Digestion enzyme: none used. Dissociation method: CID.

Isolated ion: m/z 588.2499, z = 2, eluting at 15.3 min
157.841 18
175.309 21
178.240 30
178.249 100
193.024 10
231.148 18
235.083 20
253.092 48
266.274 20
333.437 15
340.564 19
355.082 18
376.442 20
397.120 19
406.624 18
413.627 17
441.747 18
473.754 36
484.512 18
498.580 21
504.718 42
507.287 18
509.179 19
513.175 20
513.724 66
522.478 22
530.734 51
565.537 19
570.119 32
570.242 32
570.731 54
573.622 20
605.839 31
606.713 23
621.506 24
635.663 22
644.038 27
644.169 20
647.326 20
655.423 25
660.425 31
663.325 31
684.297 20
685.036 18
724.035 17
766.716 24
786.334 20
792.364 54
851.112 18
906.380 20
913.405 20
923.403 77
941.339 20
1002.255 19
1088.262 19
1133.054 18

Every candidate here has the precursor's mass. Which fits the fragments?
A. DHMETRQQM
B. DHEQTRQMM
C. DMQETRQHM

The answer is DHMETRQQM, option A.

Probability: 99%
Identified fragments: {"235.083": "b2-H2O", "253.092": "b2", "504.718": "b8-H2O++", "513.175": "b4", "513.724": "b8++", "530.734": "y8++", "663.325": "y5", "792.364": "y6", "906.380": "y7-NH3", "923.403": "y7"}